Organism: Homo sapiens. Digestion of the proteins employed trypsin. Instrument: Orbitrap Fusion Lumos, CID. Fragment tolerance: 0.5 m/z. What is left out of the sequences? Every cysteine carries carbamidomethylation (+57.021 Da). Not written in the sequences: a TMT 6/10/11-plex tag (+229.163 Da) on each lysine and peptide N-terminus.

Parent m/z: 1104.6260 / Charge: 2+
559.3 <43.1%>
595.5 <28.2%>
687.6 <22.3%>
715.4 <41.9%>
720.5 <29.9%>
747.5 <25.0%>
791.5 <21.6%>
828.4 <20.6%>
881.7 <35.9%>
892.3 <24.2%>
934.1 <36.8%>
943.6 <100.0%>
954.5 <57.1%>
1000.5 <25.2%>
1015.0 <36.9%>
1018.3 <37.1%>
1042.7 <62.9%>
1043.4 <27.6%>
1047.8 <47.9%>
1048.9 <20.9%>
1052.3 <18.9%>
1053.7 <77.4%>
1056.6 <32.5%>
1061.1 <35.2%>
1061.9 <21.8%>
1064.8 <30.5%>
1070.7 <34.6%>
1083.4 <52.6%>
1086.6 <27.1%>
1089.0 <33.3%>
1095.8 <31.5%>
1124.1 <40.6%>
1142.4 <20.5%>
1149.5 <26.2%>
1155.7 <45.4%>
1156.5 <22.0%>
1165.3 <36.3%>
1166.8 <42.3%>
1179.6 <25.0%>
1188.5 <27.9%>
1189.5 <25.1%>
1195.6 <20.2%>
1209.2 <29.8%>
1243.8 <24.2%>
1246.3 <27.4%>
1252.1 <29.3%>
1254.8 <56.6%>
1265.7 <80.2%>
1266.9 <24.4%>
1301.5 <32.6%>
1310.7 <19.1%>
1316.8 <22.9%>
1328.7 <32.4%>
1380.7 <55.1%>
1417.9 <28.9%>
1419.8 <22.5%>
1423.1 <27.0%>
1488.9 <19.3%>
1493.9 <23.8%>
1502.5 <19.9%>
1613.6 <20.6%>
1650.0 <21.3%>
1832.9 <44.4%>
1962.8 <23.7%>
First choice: VTEGVLDVIVYASAADK (confident)
Modifications: only the fixed ones
Elemental formula: C94[13C]8H168N20[15N]2O31
Calculated monoisotopic mass: 2207.2455 Da
Explained intensity: 44%
Backbone bonds with an ion: 10 of 16
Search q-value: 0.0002
From protein: RNA-binding protein 47 (RBM47, A0AV96)
Species: Homo sapiens
Order taken from the database: V1-E3, G4-V5, S13-D16
Marked peaks:
* 943.6 = b7
* 1265.7 = y10
* 1053.7 = y8
* 1042.7 = b8
* 954.5 = y7
* 1254.8 = b10
* 1380.7 = y11
* 1155.7 = b9
* 1832.9 = b16
* 559.3 = b3
* 1166.8 = y9
* 715.4 = b5
* 1095.8 = precursor-H2O++
* 720.5 = y5
* 1417.9 = b11
* 747.5 = y12++
* 1493.9 = y12
* 1156.5 = b9 M+1
* 791.5 = y6
* 1650.0 = y14
* 828.4 = b6
* 1488.9 = b12